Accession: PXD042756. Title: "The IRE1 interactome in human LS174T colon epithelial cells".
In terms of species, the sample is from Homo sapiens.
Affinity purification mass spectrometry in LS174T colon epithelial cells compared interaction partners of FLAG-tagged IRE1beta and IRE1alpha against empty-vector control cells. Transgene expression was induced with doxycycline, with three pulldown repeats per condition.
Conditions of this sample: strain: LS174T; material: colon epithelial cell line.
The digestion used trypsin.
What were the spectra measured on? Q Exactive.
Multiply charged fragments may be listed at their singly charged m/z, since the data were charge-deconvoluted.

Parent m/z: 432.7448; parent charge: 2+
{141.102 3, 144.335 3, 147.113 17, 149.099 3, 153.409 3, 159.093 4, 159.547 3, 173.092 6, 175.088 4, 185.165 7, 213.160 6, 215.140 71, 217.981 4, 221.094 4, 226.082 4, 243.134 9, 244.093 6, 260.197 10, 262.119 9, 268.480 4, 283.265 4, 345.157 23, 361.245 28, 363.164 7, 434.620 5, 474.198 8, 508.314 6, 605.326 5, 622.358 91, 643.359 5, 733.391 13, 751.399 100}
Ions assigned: 751.40 (y6) | 622.36 (y5) | 215.14 (a2) | 361.25 (y3) | 345.16 (internal NFT-H2O) | 147.11 (y1) | 733.39 (y6-H2O) | 260.20 (y2) | 243.13 (b2) | 262.12 (internal NF) | 363.16 (internal NFT) | 508.31 (y4) | 244.09 (internal EN) | 605.33 (y5-NH3) | 226.08 (internal EN-H2O)
Peptide candidates:
1. LENFTLK, 0.99
Modified residues: none; Precursor error: -0.3 ppm; Backbone bonds with an ion: 6 of 6; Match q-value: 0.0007; Measured neutral mass: 863.475 Da; Cleavage: one end was not made by the enzyme; Order taken from the database: none